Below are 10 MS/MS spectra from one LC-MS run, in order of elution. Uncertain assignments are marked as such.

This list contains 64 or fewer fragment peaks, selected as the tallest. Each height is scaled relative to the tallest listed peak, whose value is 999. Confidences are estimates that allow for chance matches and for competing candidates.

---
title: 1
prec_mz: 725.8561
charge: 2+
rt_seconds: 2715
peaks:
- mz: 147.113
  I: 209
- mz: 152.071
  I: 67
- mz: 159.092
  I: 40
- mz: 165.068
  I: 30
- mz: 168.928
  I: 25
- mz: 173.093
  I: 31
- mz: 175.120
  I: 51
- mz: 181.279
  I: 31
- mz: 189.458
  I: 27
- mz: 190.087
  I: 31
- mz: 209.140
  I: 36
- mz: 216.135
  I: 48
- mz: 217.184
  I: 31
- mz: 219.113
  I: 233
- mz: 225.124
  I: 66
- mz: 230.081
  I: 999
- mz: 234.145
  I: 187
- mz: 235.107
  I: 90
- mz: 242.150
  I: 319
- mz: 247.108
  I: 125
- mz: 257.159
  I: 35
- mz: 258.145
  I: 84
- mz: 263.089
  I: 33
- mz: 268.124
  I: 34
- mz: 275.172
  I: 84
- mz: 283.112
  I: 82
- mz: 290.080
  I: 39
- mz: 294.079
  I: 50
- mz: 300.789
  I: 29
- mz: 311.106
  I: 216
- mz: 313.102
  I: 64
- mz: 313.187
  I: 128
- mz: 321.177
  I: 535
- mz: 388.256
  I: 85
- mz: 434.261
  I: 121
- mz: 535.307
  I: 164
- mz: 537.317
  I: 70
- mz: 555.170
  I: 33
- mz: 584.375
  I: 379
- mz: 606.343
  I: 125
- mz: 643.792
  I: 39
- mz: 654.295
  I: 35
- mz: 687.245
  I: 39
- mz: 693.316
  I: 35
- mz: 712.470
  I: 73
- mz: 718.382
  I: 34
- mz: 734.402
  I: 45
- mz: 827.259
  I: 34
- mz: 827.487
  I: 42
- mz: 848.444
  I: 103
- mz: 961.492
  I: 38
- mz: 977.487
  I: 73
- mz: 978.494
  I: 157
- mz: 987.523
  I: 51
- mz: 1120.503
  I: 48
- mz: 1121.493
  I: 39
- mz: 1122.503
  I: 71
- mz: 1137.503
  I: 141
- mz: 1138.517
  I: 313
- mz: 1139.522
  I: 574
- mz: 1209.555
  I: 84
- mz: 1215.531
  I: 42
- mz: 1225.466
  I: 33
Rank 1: LQAC[Carbamidomethyl]C[Trioxidation]DKPVLQK
Confidence: good
Modified residues: carbamidomethylation on C4 and trioxidation on C5; Order not fixed by the main ion series: L1-Q2, C5-D6, P8-V9
Fragment annotation: 584.38 -> y5, 242.15 -> b2, 1138.52 -> y9, 147.11 -> y1, 978.49 -> y8, 313.19 -> b3, 388.26 -> y3, 258.15 -> y2-NH3, 275.17 -> y2, 1209.56 -> y10, 712.47 -> y6, 225.12 -> b2-NH3, 1120.50 -> y9-H2O, 643.79 -> b11-H2O²⁺, 1121.49 -> y9-NH3, 257.16 -> y2-H2O

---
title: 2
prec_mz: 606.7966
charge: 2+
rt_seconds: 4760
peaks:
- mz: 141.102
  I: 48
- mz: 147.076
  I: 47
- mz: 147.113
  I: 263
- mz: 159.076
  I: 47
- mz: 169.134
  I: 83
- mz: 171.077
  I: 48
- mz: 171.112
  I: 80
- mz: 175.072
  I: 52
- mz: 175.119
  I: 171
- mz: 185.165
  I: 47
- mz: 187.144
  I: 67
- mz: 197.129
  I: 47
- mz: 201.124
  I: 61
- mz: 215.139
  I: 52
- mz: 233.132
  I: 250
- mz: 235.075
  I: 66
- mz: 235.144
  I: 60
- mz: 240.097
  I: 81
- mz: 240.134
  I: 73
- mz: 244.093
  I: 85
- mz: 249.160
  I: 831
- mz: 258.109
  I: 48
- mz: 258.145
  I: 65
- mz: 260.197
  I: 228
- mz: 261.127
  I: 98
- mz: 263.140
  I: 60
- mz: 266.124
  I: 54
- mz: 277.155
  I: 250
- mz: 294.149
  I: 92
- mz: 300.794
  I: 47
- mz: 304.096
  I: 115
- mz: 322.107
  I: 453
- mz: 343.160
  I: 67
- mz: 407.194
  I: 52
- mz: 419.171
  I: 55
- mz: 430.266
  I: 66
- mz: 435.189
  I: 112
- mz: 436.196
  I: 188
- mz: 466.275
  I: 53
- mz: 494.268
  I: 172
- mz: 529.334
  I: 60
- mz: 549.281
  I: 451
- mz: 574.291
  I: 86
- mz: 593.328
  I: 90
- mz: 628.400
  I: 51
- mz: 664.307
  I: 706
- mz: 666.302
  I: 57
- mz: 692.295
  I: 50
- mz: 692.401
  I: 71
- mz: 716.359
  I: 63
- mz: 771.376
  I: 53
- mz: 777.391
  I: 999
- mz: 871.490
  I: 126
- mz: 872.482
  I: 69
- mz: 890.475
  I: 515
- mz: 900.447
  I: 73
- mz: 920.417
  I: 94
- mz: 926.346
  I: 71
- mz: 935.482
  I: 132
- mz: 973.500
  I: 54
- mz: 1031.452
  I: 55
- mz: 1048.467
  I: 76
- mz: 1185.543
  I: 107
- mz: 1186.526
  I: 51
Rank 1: SSM[Oxidation]ILDIC[Carbamidomethyl]TR with an M+1 precursor
Confidence: firm
Modified residues: oxidation on M3 and carbamidomethylation on C8; Order not fixed by the main ion series: C8-T9
Fragment annotation: 777.39 -> y6, 664.31 -> y5, 890.48 -> y7, 322.11 -> b3, 549.28 -> y4, 233.13 -> int(M[Oxidation]I-CO), 436.20 -> y3, 175.12 -> y1, 304.10 -> b3-H2O, 435.19 -> b4, 261.13 -> int(M[Oxidation]I), 574.29 -> precursor-CH4SO²⁺, 235.08 -> int(SM[Oxidation]), 419.17 -> y3-NH3, 175.07 -> b2, 407.19 -> a4, 258.11 -> b3-CH4SO, 147.08 -> a2

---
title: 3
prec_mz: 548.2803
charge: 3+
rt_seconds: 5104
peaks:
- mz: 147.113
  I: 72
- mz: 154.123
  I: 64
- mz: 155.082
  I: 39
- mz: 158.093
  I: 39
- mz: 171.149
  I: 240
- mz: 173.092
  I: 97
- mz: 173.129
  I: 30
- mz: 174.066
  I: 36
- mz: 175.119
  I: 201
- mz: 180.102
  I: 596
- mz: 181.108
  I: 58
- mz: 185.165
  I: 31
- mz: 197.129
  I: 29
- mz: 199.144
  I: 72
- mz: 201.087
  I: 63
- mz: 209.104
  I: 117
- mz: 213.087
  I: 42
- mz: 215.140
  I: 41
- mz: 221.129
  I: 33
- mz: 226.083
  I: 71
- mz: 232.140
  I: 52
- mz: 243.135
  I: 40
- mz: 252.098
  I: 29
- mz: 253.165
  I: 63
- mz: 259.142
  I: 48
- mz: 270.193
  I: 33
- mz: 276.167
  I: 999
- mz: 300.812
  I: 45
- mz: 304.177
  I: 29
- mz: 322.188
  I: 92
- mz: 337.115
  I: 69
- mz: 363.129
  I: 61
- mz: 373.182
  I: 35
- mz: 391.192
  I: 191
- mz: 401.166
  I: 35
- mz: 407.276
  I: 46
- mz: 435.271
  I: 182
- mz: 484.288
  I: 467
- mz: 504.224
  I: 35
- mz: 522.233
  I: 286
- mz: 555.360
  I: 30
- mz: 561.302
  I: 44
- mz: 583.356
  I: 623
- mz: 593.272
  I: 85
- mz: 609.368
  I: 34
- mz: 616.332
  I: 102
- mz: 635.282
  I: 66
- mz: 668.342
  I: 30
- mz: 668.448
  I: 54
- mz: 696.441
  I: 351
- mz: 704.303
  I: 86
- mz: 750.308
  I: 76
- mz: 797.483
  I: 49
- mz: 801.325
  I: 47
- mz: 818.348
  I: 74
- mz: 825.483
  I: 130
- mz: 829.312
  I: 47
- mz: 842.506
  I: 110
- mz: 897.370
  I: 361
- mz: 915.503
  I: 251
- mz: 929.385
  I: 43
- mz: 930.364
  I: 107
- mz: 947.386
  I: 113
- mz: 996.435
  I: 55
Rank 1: IRVDVLEN[Ammonia-loss]QAMDTR
Confidence: tentative
Also possible: IRVDVLENQ[Ammonia-loss]AMDTR [speculative]
The site of the modification is ambiguous.
Fragment annotation under the best match: 276.17 -> y2, 583.36 -> b5, 484.29 -> b4, 696.44 -> b6, 522.23 -> y4, 175.12 -> y1, 391.19 -> y3, 825.48 -> b7, 947.39 -> y8, 930.36 -> y8-NH3, 704.30 -> y6-NH3, 593.27 -> y5, 818.35 -> y7, 226.08 -> int(N[Ammonia-loss]Q), 253.17 -> b2-NH3, 668.45 -> a6, 797.48 -> a7, 259.14 -> y2-NH3, 801.33 -> y7-NH3, 561.30 -> b10²⁺, 929.39 -> y8-H2O, 215.14 -> int(LE-CO), 243.14 -> int(LE), 158.09 -> y1-NH3, 373.18 -> y3-H2O, 401.17 -> y7-NH3²⁺, 504.22 -> y4-H2O, 270.19 -> b2, 555.36 -> a5

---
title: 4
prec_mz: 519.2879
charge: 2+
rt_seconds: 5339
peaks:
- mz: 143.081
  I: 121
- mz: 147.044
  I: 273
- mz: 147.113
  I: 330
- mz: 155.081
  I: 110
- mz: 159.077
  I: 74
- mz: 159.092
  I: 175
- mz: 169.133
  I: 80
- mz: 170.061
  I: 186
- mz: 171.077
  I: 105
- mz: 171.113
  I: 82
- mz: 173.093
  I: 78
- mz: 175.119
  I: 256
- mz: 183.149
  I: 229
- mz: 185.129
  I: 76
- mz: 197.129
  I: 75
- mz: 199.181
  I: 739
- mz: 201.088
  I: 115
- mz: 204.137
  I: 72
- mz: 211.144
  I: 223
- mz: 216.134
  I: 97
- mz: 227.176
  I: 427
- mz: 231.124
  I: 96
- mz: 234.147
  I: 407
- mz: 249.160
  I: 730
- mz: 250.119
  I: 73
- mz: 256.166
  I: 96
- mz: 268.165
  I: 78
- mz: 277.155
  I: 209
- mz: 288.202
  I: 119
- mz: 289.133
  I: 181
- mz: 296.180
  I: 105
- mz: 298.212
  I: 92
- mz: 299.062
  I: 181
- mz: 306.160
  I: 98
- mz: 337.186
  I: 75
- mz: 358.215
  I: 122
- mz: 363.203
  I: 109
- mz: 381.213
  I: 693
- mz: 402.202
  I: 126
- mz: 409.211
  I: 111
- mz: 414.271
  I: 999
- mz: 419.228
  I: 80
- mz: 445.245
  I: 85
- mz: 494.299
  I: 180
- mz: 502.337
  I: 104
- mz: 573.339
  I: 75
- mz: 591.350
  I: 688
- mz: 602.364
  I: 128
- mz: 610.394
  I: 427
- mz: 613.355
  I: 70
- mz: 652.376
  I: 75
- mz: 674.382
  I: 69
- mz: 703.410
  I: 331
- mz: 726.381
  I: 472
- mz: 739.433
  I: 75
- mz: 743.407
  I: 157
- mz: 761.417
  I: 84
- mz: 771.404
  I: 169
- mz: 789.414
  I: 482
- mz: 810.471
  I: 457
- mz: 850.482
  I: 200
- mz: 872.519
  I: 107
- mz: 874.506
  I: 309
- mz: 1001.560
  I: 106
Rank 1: YLST[Dehydrated]PIFSK
Confidence: fair
Also possible: YLS[Dehydrated]TPIFSK [speculative]
The site of the modification is ambiguous.
Fragment annotation under the best match: 249.16 -> a2, 381.21 -> y3, 591.35 -> y5, 234.15 -> y2, 147.11 -> y1, 874.51 -> y8, 277.16 -> b2, 494.30 -> y4, 743.41 -> y7-H2O, 358.22 -> int(PIF), 363.20 -> y3-H2O, 296.18 -> y5²⁺, 216.13 -> y2-H2O, 445.25 -> int(PIFS), 761.42 -> y7, 573.34 -> y5-H2O, 674.38 -> y6

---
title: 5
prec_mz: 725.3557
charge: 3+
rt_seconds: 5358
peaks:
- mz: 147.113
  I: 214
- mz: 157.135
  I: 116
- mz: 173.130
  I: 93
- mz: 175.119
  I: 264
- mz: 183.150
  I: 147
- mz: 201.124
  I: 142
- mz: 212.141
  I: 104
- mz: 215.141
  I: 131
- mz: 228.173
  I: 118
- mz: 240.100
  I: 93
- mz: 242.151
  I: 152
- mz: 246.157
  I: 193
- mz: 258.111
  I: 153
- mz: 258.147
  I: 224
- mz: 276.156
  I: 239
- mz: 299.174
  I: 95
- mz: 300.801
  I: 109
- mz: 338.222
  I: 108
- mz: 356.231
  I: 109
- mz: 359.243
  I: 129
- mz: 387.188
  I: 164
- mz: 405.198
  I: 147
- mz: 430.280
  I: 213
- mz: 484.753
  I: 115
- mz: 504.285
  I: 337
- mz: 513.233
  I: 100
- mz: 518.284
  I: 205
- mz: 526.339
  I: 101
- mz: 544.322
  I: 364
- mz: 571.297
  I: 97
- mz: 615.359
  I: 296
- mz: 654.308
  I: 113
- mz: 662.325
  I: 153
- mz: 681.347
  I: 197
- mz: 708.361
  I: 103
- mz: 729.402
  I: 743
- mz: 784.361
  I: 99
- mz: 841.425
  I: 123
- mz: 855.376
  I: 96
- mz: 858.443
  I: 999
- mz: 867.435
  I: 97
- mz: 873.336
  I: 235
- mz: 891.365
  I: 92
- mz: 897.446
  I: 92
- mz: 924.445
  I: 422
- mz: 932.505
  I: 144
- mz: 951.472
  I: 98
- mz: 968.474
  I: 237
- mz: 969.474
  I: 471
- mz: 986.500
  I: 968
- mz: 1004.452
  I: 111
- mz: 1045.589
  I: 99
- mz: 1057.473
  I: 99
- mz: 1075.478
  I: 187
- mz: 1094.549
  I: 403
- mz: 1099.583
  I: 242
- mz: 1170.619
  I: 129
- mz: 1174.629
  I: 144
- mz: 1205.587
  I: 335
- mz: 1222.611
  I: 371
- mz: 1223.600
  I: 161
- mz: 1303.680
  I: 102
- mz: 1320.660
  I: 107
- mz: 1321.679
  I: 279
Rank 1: ISDQC[Carbamidomethyl]P[Oxidation]SSLAIQENANALAR
Confidence: fair
Fragment annotation: 858.44 -> y8, 986.50 -> y9, 729.40 -> y7, 969.47 -> y9-NH3, 544.32 -> y5, 615.36 -> y6, 175.12 -> y1, 1099.58 -> y10, 873.34 -> b8-H2O, 430.28 -> y4, 246.16 -> y2, 1075.48 -> b10, 258.11 -> int(QE), 242.15 -> int(IQ), 201.12 -> b2, 359.24 -> y3, 1170.62 -> y11, 841.43 -> y8-NH3, 484.75 -> y9-H2O²⁺, 1004.45 -> b9, 1057.47 -> b10-H2O, 299.17 -> int(NAL), 173.13 -> a2, 240.10 -> int(QE-H2O), 891.37 -> b8

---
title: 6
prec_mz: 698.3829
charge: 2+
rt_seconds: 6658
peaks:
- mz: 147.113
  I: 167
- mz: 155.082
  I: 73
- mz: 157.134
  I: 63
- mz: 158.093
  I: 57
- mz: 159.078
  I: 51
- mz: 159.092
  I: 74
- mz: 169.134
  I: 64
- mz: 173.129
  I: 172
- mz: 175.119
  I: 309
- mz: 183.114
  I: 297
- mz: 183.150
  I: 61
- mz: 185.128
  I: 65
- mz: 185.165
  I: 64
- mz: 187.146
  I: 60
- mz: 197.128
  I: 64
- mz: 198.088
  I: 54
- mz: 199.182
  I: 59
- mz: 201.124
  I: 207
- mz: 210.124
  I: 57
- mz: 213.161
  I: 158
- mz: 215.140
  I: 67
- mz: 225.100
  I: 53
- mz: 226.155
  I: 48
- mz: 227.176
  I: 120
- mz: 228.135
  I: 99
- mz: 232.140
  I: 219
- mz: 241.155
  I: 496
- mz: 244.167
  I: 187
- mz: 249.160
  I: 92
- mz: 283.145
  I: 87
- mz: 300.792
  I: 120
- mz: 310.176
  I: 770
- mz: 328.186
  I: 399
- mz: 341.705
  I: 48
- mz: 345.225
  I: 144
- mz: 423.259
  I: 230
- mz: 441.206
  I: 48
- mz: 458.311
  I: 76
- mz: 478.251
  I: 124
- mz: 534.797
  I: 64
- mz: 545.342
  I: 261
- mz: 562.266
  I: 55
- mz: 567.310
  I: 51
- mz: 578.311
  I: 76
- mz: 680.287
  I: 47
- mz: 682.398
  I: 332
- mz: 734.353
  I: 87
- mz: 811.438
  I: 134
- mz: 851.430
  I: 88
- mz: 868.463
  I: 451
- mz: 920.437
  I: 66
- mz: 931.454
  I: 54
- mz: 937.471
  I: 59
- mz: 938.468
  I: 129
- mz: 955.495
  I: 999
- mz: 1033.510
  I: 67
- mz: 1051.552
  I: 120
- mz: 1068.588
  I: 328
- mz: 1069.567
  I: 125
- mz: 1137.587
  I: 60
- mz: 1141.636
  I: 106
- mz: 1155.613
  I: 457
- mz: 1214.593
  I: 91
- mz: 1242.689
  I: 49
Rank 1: [Formyl]-VISLSGEHSIIGR
Confidence: good
Modified residues: formylation on the N-terminus; Order not fixed by the main ion series: V1-I2
Fragment annotation: 955.50 -> y9, 310.18 -> b3-H2O, 241.16 -> b2, 1155.61 -> y11, 868.46 -> y8, 328.19 -> b3, 682.40 -> y6, 1068.59 -> y10, 175.12 -> y1, 183.11 -> int(IS-H2O), 545.34 -> y5, 423.26 -> b4-H2O, 232.14 -> y2, 201.12 -> int(IS), 173.13 -> int(IS-CO), 213.16 -> a2, 345.23 -> y3, 811.44 -> y7, 938.47 -> b9, 478.25 -> y9²⁺, 1051.55 -> b10, 227.18 -> int(II), 851.43 -> b8, 578.31 -> y11²⁺, 458.31 -> y4, 920.44 -> b9-H2O, 534.80 -> y10²⁺, 1137.59 -> y11-H2O, 199.18 -> int(II-CO), 937.47 -> y9-H2O, 158.09 -> y1-NH3, 225.10 -> int(HS), 567.31 -> b6-H2O, 341.71 -> y6²⁺

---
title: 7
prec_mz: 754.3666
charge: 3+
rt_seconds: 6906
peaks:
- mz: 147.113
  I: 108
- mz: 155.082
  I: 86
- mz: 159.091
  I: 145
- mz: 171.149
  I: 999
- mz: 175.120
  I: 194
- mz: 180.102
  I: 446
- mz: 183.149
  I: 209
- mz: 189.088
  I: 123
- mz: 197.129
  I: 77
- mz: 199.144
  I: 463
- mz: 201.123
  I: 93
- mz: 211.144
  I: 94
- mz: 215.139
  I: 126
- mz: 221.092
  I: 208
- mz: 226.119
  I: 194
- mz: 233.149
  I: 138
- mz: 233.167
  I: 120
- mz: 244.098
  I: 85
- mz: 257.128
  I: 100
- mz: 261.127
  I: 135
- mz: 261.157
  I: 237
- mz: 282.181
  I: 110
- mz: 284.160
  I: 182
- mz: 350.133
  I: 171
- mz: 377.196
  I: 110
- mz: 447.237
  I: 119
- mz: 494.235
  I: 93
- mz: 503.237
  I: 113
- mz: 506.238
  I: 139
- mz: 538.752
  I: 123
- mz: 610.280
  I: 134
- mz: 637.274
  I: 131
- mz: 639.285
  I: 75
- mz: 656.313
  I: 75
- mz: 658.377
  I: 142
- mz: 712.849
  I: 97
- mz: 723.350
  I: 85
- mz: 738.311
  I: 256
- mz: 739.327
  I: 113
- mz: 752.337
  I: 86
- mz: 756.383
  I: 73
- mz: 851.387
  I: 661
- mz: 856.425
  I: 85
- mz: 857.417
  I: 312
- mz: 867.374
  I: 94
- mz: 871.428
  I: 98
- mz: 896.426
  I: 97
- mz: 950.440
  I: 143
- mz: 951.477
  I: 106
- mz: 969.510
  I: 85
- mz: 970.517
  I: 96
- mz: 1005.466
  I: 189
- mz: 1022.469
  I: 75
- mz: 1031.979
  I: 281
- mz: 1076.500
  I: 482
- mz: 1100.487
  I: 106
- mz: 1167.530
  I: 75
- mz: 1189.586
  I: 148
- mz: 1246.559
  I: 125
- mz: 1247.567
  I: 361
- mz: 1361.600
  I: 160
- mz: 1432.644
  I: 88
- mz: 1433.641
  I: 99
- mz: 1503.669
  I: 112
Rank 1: VVYGEPIAAGLGTDGTQYWNK, carrying a sodium ion in place of a proton (+21.982 Da) at an undetermined site
Confidence: good
Fragment annotation: 171.15 -> a2, 199.14 -> b2, 857.42 -> y16²⁺, 1031.98 -> y19²⁺, 261.16 -> y2, 350.13 -> int(YGE), 1361.60 -> y12, 159.09 -> imm. W, 950.44 -> y18²⁺, 447.24 -> y3, 1503.67 -> y14, 282.18 -> int(PIA), 147.11 -> y1, 1433.64 -> y13 13C, 896.43 -> y7, 1432.64 -> y13, 752.34 -> y14²⁺

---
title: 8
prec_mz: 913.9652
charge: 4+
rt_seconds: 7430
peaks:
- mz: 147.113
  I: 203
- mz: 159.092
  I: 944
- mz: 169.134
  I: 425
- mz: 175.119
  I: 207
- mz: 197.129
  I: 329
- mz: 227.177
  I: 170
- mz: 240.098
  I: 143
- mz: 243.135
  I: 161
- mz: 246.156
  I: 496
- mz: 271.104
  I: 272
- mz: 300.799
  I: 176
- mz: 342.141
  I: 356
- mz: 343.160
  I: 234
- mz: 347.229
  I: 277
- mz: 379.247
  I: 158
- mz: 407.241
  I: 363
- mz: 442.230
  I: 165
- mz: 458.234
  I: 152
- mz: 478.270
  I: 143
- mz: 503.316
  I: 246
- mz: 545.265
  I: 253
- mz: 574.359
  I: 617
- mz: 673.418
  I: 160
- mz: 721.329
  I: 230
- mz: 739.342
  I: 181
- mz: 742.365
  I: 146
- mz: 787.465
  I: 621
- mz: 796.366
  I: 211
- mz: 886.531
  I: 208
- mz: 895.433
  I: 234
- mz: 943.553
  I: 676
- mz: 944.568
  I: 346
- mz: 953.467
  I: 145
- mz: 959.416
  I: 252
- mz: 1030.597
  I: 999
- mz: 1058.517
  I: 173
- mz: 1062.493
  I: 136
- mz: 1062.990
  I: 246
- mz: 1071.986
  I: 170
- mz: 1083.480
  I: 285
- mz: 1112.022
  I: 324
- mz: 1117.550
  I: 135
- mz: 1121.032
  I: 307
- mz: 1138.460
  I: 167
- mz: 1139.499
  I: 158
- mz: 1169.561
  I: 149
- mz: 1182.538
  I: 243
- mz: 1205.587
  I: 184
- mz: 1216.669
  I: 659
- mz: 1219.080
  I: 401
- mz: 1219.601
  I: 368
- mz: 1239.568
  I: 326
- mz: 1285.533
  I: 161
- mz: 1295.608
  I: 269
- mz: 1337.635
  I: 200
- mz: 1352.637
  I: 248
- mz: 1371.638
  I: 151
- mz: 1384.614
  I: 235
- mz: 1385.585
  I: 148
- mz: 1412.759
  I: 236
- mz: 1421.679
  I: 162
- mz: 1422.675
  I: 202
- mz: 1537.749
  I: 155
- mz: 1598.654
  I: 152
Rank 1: LGVHPLSC[Carbamidomethyl]HGW[Oxidation]VLGEHGDSSVPVWSGVNVAGVSLK
Confidence: speculative
Fragment annotation: 1030.60 -> y11, 159.09 -> imm. W, 943.55 -> y10, 1216.67 -> y12, 787.47 -> y8, 574.36 -> y6, 169.13 -> int(VP-CO), 1219.08 -> b23²⁺, 407.24 -> b4, 197.13 -> int(VP), 1112.02 -> b21-H2O²⁺, 1121.03 -> b21²⁺, 347.23 -> y3, 503.32 -> y5, 1062.99 -> b20-H2O²⁺ 13C, 886.53 -> y9, 147.11 -> y1, 1058.52 -> b10, 673.42 -> y7, 379.25 -> a4, 1169.56 -> b22²⁺, 1062.49 -> b20-H2O²⁺

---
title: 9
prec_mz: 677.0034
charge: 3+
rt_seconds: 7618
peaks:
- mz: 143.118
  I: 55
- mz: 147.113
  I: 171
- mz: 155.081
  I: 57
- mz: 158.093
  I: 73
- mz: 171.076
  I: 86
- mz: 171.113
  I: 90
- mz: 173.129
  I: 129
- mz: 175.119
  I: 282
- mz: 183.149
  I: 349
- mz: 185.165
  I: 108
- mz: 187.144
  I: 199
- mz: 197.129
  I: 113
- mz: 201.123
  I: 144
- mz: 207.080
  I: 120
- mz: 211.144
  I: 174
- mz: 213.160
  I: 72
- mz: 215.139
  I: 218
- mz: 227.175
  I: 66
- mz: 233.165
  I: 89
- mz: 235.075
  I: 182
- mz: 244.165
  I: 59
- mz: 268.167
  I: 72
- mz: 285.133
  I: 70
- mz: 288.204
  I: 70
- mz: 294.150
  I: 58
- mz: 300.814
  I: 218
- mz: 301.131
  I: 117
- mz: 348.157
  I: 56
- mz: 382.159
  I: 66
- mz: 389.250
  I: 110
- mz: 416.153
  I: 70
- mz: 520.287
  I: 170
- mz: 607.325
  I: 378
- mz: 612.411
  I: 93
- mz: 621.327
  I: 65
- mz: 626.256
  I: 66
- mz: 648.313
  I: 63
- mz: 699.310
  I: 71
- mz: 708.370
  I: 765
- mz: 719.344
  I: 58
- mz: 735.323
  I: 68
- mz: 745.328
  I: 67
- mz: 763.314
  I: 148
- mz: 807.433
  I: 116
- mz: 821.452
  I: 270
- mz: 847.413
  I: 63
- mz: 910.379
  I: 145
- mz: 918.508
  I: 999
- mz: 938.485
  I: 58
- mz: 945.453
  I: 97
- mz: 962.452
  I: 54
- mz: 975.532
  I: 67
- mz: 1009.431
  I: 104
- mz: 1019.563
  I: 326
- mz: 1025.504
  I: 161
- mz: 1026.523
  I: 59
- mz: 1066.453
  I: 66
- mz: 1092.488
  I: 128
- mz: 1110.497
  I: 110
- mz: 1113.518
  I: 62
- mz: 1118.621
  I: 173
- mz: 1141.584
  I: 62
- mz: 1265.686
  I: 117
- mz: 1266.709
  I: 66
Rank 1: M[Oxidation]SLDYHFVTPLTSMTIR with an M+1 precursor
Confidence: firm
Modified residues: oxidation on M1; Order not fixed by the main ion series: M1-S2, D4-Y5
Fragment annotation: 918.51 -> y8, 708.37 -> y6, 607.33 -> y5, 183.15 -> int(PL-CO), 1019.56 -> y9, 175.12 -> y1, 821.45 -> y7, 215.14 -> int(LT), 187.14 -> int(LT-CO), 235.08 -> b2, 211.14 -> int(PL), 1118.62 -> y10, 520.29 -> y4, 763.31 -> b6, 910.38 -> b7, 201.12 -> int(SL), 173.13 -> int(SL-CO), 1092.49 -> b9-H2O, 207.08 -> a2, 301.13 -> int(YH), 1265.69 -> y11, 197.13 -> int(LT-H2O), 1110.50 -> b9, 389.25 -> y3, 1009.43 -> b8, 945.45 -> b8-CH4SO, 171.08 -> b2-CH4SO, 158.09 -> y1-NH3, 699.31 -> b6-CH4SO, 288.20 -> y2, 285.13 -> int(HF), 626.26 -> b5, 382.16 -> b6²⁺, 348.16 -> b3

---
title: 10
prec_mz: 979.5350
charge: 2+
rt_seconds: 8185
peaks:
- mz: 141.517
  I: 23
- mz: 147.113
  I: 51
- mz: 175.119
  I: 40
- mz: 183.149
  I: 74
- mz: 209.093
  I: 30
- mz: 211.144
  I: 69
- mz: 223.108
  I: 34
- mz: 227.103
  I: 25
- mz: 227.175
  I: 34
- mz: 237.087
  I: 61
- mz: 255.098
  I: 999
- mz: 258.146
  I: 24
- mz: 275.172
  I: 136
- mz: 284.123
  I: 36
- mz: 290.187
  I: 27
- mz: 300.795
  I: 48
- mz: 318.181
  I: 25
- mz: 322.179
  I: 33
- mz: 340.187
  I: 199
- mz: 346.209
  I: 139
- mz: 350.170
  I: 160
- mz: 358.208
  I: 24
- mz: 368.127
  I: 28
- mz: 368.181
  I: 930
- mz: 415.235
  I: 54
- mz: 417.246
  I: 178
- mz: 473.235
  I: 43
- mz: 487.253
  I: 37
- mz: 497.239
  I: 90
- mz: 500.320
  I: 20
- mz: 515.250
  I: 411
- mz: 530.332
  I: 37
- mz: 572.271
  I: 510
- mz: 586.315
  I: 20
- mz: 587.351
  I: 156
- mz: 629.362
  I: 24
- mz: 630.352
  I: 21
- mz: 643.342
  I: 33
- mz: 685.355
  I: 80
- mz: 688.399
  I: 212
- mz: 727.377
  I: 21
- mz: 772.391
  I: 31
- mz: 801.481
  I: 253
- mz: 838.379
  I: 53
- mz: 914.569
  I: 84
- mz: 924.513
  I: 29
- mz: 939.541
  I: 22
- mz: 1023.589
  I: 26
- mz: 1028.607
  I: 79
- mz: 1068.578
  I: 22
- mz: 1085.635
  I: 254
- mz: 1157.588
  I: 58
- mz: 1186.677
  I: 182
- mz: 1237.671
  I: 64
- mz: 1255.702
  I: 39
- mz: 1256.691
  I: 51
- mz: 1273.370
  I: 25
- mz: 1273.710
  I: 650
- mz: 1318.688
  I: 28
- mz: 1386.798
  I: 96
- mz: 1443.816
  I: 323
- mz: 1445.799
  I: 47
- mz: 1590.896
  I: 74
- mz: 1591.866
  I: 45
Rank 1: [Formyl]-EPLFGISTGNIITGLAAGAK
Confidence: good
Modified residues: formylation on the N-terminus; Order not fixed by the main ion series: E1-P2, G18-A19
Fragment annotation: 255.10 -> b2, 368.18 -> b3, 1273.71 -> y14, 572.27 -> b5, 515.25 -> b4, 1443.82 -> y16, 1085.64 -> y12, 801.48 -> y9, 688.40 -> y8, 340.19 -> a3, 1186.68 -> y13, 417.25 -> y5, 350.17 -> b3-H2O, 587.35 -> y7, 346.21 -> y4, 275.17 -> y3, 1386.80 -> y15, 497.24 -> b4-H2O, 914.57 -> y10, 685.36 -> b6, 1028.61 -> y11, 183.15 -> int(PL-CO), 1590.90 -> y17, 211.14 -> int(PL), 237.09 -> b2-H2O, 1157.59 -> b11, 415.24 -> int(PLFG), 147.11 -> y1, 1256.69 -> y14-NH3, 1255.70 -> y14-H2O, 530.33 -> y6, 487.25 -> a4, 227.18 -> int(II), 772.39 -> b7, 227.10 -> a2, 318.18 -> int(LFG), 258.15 -> y3-NH3

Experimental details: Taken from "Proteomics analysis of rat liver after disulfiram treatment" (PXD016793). The sample was obtained from Rattus norvegicus. The study asks how long-term dietary disulfiram changes the liver proteome in relation to its anti-obesity effects. Male Sprague-Dawley rats were fed standard diet alone or supplemented with a low or high dose of disulfiram for 12 weeks (8 per group). Livers were analysed by label-free proteomics. The sample: strain: Sprague-Dawley; material: liver; treatment: disulfiram; dose: 100 mg/kg body weight; medium: standard diet; time: 12 weeks. Digest: trypsin. Instrument and fragmentation method: Q Exactive, HCD.